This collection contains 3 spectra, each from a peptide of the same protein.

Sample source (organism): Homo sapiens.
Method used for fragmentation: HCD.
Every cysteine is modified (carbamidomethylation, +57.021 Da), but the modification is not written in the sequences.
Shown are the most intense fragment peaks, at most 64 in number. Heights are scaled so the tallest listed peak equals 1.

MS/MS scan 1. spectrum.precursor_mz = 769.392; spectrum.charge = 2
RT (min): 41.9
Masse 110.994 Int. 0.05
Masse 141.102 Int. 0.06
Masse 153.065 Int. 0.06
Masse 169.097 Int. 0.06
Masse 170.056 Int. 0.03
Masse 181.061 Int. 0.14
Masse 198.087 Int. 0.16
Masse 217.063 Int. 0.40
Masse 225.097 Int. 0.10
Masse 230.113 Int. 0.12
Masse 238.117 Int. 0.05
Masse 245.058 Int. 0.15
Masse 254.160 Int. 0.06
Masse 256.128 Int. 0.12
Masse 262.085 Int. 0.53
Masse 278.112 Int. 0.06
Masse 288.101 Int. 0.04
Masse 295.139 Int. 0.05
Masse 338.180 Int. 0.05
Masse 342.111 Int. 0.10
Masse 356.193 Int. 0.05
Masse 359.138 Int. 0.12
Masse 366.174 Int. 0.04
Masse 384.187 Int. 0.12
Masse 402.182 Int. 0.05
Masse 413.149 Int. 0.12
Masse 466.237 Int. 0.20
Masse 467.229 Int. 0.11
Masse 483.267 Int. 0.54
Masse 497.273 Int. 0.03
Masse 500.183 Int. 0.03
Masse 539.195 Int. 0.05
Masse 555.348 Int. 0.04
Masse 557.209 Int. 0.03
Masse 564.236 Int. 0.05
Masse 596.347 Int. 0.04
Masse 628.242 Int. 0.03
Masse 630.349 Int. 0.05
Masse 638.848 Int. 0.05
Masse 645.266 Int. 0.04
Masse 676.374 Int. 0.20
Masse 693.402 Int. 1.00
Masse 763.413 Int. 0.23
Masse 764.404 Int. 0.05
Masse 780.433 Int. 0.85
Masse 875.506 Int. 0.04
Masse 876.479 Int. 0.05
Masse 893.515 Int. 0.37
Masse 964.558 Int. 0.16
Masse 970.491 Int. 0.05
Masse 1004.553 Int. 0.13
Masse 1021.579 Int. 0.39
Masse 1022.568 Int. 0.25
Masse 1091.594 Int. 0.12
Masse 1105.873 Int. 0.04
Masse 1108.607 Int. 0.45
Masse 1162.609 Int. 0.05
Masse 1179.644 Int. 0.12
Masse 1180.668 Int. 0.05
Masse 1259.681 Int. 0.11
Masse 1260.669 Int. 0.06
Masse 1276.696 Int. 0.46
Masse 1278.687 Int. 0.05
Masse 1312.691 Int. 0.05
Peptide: M[Oxidation]NPASGALSPLPRPN
ID confidence: 98%
Could also be: -
Peak assignments:
m/z 141.102: int PA-CO
m/z 169.097: int PA
m/z 198.087: b2-CH4SO+
m/z 230.113: y2+
m/z 238.117: int PAS-H2O
m/z 245.058: b2-NH3+
m/z 254.160: int PR
m/z 256.128: int PAS
m/z 262.085: b2+
m/z 295.139: b3-CH4SO+
m/z 342.111: b3-NH3+
m/z 359.138: b3+
m/z 366.174: b4-CH4SO+
m/z 384.187: int PASGA
m/z 413.149: b4-NH3+
m/z 466.237: y4-NH3+
m/z 483.267: y4+
m/z 497.273: int PASGAL
m/z 500.183: b5-NH3+
m/z 596.347: y5+
m/z 628.242: b7-NH3+
m/z 638.848: y13++
m/z 645.266: b7+
m/z 676.374: y6-NH3+
m/z 693.402: y6+
m/z 763.413: y7-NH3+
m/z 780.433: y7+
m/z 875.506: y8-H2O+
m/z 893.515: y8+
m/z 964.558: y9+
m/z 1004.553: y10-NH3+
m/z 1021.579: y10+
m/z 1108.607: y11+
m/z 1162.609: y12-NH3+
m/z 1179.644: y12+
m/z 1259.681: y13-NH3+
m/z 1276.696: y13+

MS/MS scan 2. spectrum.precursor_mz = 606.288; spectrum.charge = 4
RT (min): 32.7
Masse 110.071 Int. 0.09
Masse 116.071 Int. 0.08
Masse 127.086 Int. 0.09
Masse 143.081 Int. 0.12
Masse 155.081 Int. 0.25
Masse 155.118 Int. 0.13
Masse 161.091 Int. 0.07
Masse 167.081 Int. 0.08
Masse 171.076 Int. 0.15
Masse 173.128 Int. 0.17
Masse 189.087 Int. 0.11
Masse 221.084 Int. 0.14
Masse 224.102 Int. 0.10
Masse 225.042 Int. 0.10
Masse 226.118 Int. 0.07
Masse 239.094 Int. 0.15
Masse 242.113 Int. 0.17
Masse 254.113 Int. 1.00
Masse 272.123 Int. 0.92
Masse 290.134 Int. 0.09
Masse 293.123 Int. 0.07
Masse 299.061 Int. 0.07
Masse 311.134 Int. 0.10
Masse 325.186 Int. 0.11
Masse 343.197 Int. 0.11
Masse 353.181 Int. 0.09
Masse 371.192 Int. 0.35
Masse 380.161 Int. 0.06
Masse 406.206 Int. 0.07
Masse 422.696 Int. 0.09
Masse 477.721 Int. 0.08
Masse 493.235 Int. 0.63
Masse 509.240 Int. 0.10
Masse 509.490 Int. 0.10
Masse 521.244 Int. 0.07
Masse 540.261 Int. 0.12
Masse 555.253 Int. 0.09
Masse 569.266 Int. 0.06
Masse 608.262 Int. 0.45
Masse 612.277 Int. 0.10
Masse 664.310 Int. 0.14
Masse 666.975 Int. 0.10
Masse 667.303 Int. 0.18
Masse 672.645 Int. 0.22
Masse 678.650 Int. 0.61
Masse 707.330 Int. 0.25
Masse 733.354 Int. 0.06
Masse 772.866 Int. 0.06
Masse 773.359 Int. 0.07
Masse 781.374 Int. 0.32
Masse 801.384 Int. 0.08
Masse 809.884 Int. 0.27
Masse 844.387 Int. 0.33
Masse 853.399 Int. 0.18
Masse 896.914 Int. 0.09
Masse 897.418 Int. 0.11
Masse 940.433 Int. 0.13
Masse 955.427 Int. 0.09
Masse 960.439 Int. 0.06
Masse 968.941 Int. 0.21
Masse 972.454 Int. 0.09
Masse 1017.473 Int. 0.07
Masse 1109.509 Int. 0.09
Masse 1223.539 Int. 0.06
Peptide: STTVPGSSSGPLQNHQHVDSSSGR
ID confidence: 99%
Could also be: -
Peak assignments:
m/z 110.071: imm H
m/z 127.086: int PG-CO
m/z 155.081: int PG
m/z 161.091: a2+
m/z 171.076: b2-H2O+
m/z 189.087: b2+
m/z 224.102: int PGS-H2O
m/z 242.113: int PGS
m/z 272.123: b3-H2O+
m/z 290.134: b3+
m/z 371.192: b4-H2O+
m/z 406.206: y4+
m/z 422.696: y8++
m/z 477.721: y9-H2O++
m/z 493.235: y5+
m/z 521.244: y14+++
m/z 540.261: y15+++
m/z 555.253: y10++
m/z 569.266: y16+++
m/z 608.262: y6+
m/z 612.277: y11++
m/z 667.303: y12-H2O++
m/z 678.650: y20+++
m/z 707.330: y7+
m/z 772.866: y14-NH3++
m/z 781.374: y14++
m/z 801.384: y15-NH3++
m/z 809.884: y15++
m/z 844.387: y8+
m/z 853.399: y16++
m/z 896.914: y17++
m/z 897.418: y17++ isotope
m/z 940.433: y18++
m/z 955.427: y9-NH3+
m/z 960.439: y19-NH3++
m/z 968.941: y19++
m/z 972.454: y9+
m/z 1017.473: y20++
m/z 1109.509: y10+
m/z 1223.539: y11+

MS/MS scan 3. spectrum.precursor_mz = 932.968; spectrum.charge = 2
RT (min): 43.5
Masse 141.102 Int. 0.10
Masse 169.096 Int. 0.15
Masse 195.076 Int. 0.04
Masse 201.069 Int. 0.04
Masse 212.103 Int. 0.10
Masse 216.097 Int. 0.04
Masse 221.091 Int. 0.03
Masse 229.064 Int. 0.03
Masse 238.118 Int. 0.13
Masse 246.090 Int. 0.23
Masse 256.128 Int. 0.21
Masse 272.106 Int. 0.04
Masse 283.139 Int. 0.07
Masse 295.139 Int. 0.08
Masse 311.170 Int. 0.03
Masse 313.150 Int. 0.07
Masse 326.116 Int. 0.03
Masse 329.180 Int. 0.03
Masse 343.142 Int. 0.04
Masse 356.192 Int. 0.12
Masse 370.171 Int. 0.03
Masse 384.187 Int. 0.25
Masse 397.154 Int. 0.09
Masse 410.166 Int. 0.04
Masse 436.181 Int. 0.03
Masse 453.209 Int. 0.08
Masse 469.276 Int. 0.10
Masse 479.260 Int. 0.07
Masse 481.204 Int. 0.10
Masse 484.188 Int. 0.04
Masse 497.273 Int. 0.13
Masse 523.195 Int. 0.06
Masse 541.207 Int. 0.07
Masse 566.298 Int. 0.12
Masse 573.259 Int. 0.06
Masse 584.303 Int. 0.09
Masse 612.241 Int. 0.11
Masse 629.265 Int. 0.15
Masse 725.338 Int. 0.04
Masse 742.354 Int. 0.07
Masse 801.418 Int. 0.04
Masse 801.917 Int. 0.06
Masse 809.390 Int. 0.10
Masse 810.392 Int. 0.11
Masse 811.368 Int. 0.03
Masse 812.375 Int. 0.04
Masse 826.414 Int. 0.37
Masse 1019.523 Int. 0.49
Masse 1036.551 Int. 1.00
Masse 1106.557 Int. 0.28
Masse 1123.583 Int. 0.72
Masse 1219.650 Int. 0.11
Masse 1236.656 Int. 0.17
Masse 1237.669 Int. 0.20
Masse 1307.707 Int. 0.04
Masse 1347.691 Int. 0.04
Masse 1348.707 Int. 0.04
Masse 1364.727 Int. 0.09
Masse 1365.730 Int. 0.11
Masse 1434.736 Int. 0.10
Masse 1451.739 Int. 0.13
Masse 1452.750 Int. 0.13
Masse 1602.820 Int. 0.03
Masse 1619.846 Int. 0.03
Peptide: MNPASGALSPLPRPNGTAN
ID confidence: 98%
Could also be: -
Peak assignments:
m/z 141.102: int PA-CO
m/z 169.096: int PA
m/z 212.103: int NP
m/z 216.097: int ASG
m/z 229.064: b2-NH3+
m/z 238.118: int PAS-H2O
m/z 246.090: b2+
m/z 256.128: int PAS
m/z 283.139: int NPA
m/z 313.150: int PASG
m/z 326.116: b3-NH3+
m/z 329.180: int SGAL
m/z 343.142: b3+
m/z 370.171: int NPAS
m/z 384.187: int PASGA
m/z 397.154: b4-NH3+
m/z 484.188: b5-NH3+
m/z 497.273: int PASGAL
m/z 541.207: b6-NH3+
m/z 573.259: y6+
m/z 612.241: b7-NH3+
m/z 629.265: b7+
m/z 742.354: b8+
m/z 801.418: y17-H2O++
m/z 801.917: y17-NH3++
m/z 809.390: y8-NH3+
m/z 811.368: b9-H2O+
m/z 826.414: y8+
m/z 1019.523: y10-NH3+
m/z 1036.551: y10+
m/z 1106.557: y11-NH3+
m/z 1123.583: y11+
m/z 1219.650: y12-NH3+
m/z 1236.656: y12+
m/z 1237.669: y12+ isotope
m/z 1307.707: y13+
m/z 1347.691: y14-NH3+
m/z 1364.727: y14+
m/z 1365.730: y14+ isotope
m/z 1434.736: y15-NH3+
m/z 1602.820: y17-NH3+
m/z 1619.846: y17+

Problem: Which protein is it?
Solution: AMMECR1-like protein (AMMECR1L, Q6DCA0).

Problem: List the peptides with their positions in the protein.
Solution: STTVPGSSSGPLQNHQHVDSSSGR (38-61), MNPASGALSPLPRPN (79-93), MNPASGALSPLPRPNGTAN (79-97).

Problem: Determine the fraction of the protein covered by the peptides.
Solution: They cover 14% of the protein, 43 of its 310 residues.